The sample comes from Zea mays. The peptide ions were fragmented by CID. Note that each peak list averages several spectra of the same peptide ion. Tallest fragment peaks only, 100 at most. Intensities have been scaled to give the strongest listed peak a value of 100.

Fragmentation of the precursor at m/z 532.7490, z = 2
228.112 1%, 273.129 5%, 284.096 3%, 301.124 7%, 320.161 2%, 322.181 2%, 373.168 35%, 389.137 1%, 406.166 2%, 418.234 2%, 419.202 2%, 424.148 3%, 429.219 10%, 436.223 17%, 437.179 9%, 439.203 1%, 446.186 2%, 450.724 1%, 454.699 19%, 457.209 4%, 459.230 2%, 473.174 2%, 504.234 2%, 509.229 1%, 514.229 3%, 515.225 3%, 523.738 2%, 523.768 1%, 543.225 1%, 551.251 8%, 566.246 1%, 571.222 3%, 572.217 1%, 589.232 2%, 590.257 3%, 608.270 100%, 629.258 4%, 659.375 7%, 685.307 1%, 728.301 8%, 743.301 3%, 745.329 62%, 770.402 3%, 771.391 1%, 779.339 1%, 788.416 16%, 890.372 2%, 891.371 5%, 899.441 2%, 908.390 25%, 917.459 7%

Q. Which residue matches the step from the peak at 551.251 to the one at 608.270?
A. The distance between the peaks is 57.019, which fits the residue mass of glycine (G), 57.021.

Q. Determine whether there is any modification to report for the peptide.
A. None to report.

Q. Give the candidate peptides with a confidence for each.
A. GVYHGDNFR - 99%

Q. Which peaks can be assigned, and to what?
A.
y2 +FR: 322.181
y3 +N: 436.223
y4 +D: 551.251
y5 +G: 608.270
y6 +H: 745.329
y6++: 373.168
y7 +Y: 908.390
y7++: 454.699
y8++ +V: 504.234
b3 +GVY: 320.161
b4 +H: 457.209
b5 +G: 514.229
b6 +D: 629.258
b7 +N: 743.301
b8 +F: 890.372
y3-NH3: 419.202
y5-H2O: 590.257
y6-NH3: 728.301
y7-NH3: 891.371
y7-NH3++: 446.186
b4-H2O: 439.203
b8-NH3++: 437.179
a4: 429.219
precursor-H2O++: 523.738
YH-CO internal: 273.129
YH internal: 301.124
HGDN internal: 424.148
YHGD internal: 473.174

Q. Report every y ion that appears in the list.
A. y2, y3, y4, y5, y6, y7 and y8.

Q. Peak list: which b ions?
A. b3, b4, b5, b6, b7 and b8.